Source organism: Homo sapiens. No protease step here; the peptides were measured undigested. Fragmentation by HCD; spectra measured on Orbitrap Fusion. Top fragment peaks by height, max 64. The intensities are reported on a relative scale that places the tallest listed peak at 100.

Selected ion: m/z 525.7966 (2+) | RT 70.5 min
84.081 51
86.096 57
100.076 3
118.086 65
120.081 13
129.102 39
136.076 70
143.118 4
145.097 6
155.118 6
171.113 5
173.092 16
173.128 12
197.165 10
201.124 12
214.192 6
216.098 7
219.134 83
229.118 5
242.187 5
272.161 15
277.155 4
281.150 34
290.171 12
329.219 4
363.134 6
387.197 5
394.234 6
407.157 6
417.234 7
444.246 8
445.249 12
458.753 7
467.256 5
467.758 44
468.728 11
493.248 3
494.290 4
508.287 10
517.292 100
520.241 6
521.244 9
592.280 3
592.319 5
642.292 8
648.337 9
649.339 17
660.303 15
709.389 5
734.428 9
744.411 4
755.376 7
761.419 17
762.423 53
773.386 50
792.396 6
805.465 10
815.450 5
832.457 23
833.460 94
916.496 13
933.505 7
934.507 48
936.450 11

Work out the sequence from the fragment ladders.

The precursor appears at m/z 525.7966 with charge 2+; its neutral mass is 1049.579 Da.

With water plus a proton (19.018) as the starting point, the y ladder from the C-terminus reads:
y1 118.086: +99.068 = V
y2 219.134: +101.048 = T
y3 290.171: +71.037 = A
Final y -> MH+: 760.41 = an unresolved gap

b series | from N-terminus | start H+ (1.007):
b2 242.187: +241.180 = perhaps K + L/I (order unknown)
b3 329.219: +87.032 = S
b4 444.246: +115.027 = D
b6 648.337: +204.091 = perhaps F + G (order unknown)
b7 761.419: +113.082 = L/I
b8 832.457: +71.038 = A
b9 933.505: +101.048 = T
Step from the last b ion to MH+ less water: 99.07 = V

From these steps alone: {241.180}SD{204.091}LATV. Mass does not tell L from I, so L stands for either.

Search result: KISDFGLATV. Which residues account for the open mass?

241.180 Da is KI, whose residues add up to 241.179.
204.091 Da is FG, whose residues add up to 204.090.
The peptide's calculated mass is 1049.576 Da.

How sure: very high, 99%
Fragment ions: Imm-K-NH3 at 84.081; Imm-L/I at 86.096; y1-H2O at 100.076; y1 at 118.086; Imm-F at 120.081; y2-H2O at 201.124; a2 at 214.192; y2 at 219.134; b2 at 242.187; y3-H2O at 272.161; y3 at 290.171; b3 at 329.219; int SDFG at 407.157; b4 at 444.246; b9 2+ at 467.256; b6 at 648.337; b7 at 761.419; b8 at 832.457; b9 at 933.505